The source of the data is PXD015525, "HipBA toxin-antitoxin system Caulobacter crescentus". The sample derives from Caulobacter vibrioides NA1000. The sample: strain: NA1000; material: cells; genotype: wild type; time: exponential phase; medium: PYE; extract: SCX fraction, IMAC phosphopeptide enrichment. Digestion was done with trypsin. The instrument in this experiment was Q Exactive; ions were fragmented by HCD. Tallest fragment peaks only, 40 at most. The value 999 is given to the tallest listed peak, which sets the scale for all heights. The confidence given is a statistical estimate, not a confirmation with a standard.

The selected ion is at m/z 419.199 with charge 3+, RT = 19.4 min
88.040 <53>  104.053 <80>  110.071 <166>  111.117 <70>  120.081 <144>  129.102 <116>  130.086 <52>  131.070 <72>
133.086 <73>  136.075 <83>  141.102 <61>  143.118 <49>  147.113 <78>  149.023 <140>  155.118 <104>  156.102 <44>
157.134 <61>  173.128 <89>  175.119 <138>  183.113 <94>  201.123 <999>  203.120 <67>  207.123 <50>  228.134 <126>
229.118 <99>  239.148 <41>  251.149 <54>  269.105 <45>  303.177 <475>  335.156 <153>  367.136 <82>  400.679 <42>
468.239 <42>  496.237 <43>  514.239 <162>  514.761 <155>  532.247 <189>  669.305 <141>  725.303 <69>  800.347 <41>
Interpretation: DLGGLMHGGDQR
Certainty: confident
Modifications: none; Elemental formula: C50H82N18O18S; Calculated mass: 1254.5775 Da; Intensity explained: 62%; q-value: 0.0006; From protein: Peptidase, M16 family (CCNA_02721, A0A0H3CCX1); Location: 698-709; Protein's organism: Caulobacter vibrioides; Observed mass: 1254.575 Da
Assigned peaks: y1 175.119, y2 303.177, y5 532.247, y6 669.305, y6++ 335.156, y7 800.347, y7++ 400.679, y10++ 514.239, b2 229.118, a1 88.040, a2 201.123, int. LGG 228.134, int. MH 269.105, int. HGGD 367.136, imm M 104.053, imm H 110.071